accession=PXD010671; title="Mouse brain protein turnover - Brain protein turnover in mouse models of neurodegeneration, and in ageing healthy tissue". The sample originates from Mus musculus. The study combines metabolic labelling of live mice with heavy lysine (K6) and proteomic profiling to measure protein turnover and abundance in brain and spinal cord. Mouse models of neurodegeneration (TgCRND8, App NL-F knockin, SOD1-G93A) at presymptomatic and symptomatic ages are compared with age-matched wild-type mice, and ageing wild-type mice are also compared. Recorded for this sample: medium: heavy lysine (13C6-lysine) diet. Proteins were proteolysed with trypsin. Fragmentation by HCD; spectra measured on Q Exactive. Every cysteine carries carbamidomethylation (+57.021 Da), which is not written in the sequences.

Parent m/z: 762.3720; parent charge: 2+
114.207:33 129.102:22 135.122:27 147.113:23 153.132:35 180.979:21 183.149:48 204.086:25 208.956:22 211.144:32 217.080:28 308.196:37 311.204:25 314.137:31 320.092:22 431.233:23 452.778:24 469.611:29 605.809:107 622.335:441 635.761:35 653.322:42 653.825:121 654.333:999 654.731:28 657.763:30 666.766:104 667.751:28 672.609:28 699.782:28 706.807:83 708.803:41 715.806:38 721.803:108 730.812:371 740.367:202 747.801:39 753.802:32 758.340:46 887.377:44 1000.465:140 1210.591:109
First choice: TDPPIIEGNM(ox)ESAK(+6)
How sure: confident
Mass error: +0.9 ppm
Matched intensity: 57%
Bonds covered: 7 of 13
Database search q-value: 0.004
Measured neutral mass: 1522.729 Da
Annotation: [(153.132, "y1"), (311.204, "y3"), (758.340, "y7"), (887.377, "y8"), (1000.465, "y9"), (1210.591, "y11"), (605.809, "y11 2+"), (654.333, "y12 2+"), (217.080, "b2"), (314.137, "b3"), (135.122, "y1-H2O"), (622.335, "y12-CH4SO 2+"), (183.149, "internal PI-CO"), (211.144, "internal PI"), (308.196, "internal PPI")]